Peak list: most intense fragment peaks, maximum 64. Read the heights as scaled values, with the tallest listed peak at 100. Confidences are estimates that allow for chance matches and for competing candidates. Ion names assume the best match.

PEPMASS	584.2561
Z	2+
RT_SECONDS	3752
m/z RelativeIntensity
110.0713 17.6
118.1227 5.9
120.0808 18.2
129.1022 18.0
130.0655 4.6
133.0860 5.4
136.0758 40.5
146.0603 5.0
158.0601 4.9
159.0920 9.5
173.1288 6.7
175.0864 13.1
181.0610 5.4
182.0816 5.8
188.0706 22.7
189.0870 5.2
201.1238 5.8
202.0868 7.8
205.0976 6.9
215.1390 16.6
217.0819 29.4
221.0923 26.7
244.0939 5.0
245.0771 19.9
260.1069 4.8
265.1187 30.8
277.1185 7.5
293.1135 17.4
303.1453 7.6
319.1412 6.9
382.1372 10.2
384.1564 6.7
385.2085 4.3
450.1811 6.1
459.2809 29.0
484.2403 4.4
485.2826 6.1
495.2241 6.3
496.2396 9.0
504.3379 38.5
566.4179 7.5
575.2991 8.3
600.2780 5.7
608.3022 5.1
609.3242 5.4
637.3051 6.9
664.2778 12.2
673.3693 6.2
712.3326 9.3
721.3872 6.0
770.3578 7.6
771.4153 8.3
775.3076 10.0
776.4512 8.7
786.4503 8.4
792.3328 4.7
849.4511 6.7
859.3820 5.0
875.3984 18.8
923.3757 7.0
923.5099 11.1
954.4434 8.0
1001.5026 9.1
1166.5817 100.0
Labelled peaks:
182.0816  y1 +Y
496.2396  y4 +KEG
609.3242  y5 +I
712.3326  y6 +C
875.3984  y7 +Y
293.1135  b2 +YE
221.0923  y2-H2O
265.1187  a2
136.0758  Imm-Y
Peptide: YEYCIKEGY (0.99)
PTMs: none
Theoretical neutral mass: 1166.4954 Da
Bond coverage: 5 of 8
Source protein: Protein BUD31 homolog (BUD31, P41223)
Protein positions: 75-83
Protein's organism: Homo sapiens
Residues whose order the peaks leave open: Y1-E2, K6-G8
Likely co-fragmented peptide: DEHLLIQHY (2+, m/z 584.29): b2 245.0771, y2 319.1412, b3 382.1372, b5 608.3022, y5 673.3693, b6 721.3872, y6 786.4503, b7 849.4511, y7 923.5099

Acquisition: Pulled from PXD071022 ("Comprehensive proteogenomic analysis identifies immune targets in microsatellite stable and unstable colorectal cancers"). Species sampled: Homo sapiens. Recorded for this sample: material: primary tumor tissue (large intestine); clinical group: colorectal adenocarcinoma; extract: HLA class I peptides (W6/32 immunoprecipitation). Proteolytic digestion was not part of the sample preparation. Which instrument? Orbitrap Ascend.